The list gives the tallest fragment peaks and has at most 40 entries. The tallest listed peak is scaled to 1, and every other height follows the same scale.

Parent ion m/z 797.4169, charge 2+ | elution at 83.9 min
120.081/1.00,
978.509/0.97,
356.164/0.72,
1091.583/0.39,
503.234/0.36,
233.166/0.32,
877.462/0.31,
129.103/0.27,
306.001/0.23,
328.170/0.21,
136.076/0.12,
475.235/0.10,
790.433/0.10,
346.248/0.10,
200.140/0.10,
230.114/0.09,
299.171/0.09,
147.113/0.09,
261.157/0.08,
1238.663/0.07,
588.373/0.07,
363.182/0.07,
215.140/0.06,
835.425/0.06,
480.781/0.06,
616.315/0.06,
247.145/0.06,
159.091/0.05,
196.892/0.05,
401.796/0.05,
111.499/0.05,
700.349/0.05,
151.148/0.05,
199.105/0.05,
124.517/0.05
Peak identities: y1 +K (147.113) | y3 +AK (346.248) | y5 +LE (588.373) | y7 +SD (790.433) | y8 +S (877.462) | y9 +T (978.509) | y10 +I (1091.583) | y11 +F (1238.663) | b3 +(-17.03)-QMI (356.164) | b4 +F (503.234) | b5 +I (616.315) | y1-H2O (129.103) | a3 (328.170) | a4 (475.235) | AK internal (200.140) | IT internal (215.140) | imm(F) (120.081)
Suggested sequence: (-17.03)-QMIFITSSDLEAKK - 99%
Mass error: +4.5 ppm
From protein: Transcription-repair-coupling factor (mfd, Q181A0)

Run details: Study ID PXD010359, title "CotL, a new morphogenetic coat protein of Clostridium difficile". The sample comes from Clostridioides difficile 630. Experimental condition: strain: 630; material: spores; extract: total spore proteins, urea 8 M. The protease used was trypsin. The peptide ions were fragmented by HCD; the mass spectrometer was Q Exactive HF.